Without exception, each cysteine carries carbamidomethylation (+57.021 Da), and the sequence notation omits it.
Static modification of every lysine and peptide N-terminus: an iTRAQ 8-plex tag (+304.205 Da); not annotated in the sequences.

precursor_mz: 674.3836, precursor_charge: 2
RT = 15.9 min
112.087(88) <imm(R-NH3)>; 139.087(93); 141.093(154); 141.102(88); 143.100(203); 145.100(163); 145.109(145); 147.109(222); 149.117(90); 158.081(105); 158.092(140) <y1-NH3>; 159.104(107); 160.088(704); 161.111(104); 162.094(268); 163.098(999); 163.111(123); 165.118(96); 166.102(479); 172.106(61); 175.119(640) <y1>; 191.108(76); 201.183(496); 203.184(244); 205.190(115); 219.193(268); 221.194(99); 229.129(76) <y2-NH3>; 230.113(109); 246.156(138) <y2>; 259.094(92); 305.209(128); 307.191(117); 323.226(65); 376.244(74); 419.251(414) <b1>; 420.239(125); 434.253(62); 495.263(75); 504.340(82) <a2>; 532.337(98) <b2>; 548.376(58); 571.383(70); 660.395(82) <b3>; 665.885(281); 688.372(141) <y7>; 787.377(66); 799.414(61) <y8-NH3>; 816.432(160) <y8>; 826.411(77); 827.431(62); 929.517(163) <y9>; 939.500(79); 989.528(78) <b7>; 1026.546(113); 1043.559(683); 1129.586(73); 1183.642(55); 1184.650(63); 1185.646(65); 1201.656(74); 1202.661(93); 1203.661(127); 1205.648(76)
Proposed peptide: NIQSGNAIAR
Match probability: 0.99
Modifications: only the fixed ones
Formula: C49[13C]7H98N19[15N]O18
Precursor error: -3.5 ppm
Cleavages seen: 6 of 9
Source protein: DNA replication and repair protein (recF, B0JVK5)
Protein positions: 43-52
Organism: Microcystis aeruginosa
Measured neutral mass: 1346.753 Da
Order not fixed by the main ion series: S4-A7

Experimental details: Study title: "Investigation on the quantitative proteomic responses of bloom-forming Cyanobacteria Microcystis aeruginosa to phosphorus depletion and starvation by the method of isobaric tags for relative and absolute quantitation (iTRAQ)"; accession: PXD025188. Origin (species): Microcystis aeruginosa. Cells ground in liquid nitrogen, TCA/acetone precipitation, SDT lysis, FASP trypsin digestion, 8-plex iTRAQ labelling, pooled, SCX fractionation into 15 fractions, C18 nanoLC-MS/MS (60 min) on Q Exactive, positive mode, top-10 HCD. Recorded for this sample: strain: FACHB-905; material: cells; medium: BG-11 with varied phosphorus; time: 7 days; mixed conditions: phosphorus 5.4 mg/L (2 replicates), 0.054 mg/L (3 replicates), 0 mg/L (3 replicates); fraction: SCX fraction 5. Enzyme used for proteolysis: trypsin. MS instrument: Q Exactive HF | fragmentation: HCD.